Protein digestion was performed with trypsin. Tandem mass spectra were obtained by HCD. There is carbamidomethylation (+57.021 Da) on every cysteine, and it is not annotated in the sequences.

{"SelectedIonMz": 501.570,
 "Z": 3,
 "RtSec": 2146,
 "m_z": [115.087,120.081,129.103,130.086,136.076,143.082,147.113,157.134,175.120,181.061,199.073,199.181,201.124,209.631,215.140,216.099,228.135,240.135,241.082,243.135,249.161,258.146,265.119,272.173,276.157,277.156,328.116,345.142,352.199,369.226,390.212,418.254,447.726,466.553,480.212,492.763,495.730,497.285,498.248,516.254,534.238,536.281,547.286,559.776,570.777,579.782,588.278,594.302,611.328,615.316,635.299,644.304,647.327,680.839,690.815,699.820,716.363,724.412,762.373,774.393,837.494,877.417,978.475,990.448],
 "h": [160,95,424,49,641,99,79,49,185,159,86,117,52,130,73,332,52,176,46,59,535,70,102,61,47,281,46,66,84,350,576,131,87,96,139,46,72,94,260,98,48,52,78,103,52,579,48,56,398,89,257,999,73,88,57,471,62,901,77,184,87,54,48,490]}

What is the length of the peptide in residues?
Residue count: 12.

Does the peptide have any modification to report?
No modifications to list.

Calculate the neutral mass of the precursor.
1501.688 Da, where the mass equals 3 times (m/z − 1.00728).

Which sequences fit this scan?
SQEYTDFVDRSR, near certain, 99%

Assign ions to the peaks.
y10^2+ (644.304) | imm Y (136.076) | y9^2+ (579.782) | y6^2+ (390.212) | y11-17^2+ (699.820) | b2 (216.099) | y8^2+ (498.248) | y10-18^2+ (635.299) | y1 (175.120) | y3 (418.254) | y3^2+ (209.631) | internal-YT (265.119) | y4-17 (516.254) | imm F (120.081) | y7^2+ (447.726) | b2-17 (199.073) | b3 (345.142) | y7-17 (877.417) | y9-18^2+ (570.777) | y8-17 (978.475) | b3-17 (328.116)